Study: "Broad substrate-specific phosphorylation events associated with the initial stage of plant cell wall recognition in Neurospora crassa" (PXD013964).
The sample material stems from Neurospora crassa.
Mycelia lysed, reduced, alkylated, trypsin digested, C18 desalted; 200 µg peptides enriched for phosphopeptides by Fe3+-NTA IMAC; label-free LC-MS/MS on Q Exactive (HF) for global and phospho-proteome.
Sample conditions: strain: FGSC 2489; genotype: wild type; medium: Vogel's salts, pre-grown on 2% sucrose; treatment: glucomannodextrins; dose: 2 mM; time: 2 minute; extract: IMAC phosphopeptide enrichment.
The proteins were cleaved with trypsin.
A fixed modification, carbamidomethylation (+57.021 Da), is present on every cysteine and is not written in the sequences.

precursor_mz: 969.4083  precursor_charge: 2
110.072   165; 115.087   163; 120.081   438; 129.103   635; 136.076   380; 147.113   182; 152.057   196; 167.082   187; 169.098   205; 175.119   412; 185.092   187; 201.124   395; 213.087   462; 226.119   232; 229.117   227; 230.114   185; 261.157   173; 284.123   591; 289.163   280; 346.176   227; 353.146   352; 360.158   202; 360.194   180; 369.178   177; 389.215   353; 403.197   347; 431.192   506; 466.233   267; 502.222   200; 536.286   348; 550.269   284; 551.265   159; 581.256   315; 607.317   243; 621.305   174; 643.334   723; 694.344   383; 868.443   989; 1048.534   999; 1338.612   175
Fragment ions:
* 175.12 = y1
* 289.16 = y3
* 360.19 = y4
* 643.33 = y6
* 868.44 = y9
* 229.12 = b2
* 1048.53 = y11-H3PO4
* 621.31 = y12-H2O++
* 369.18 = b4-H3PO4
* 466.23 = b5-H3PO4
* 581.26 = b6-H3PO4
* 694.34 = b7-H3PO4
* 201.12 = a2
* 169.10 = internal-AP
* 185.09 = internal-PD-CO
* 213.09 = internal-PD
* 226.12 = internal-PGA
Best hit: DLAS[Phospho]PDLPT[Phospho]PGAPWAGGR 90%
Mods: phosphorylation on S4 and phosphorylation on T9; Elemental formula: C79H122N22O31P2; Monoisotopic mass: 1936.8122 Da; Bonds covered: 6 of 17; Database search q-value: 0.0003; From protein: alpha-1,3-glucan synthase (NCU08132, Q7S4J9); Organism: Neurospora crassa; Measured neutral mass: 1936.802 Da; Residues whose order the peaks leave open: D1-L2, A3-T9, P10-A12, P13-W14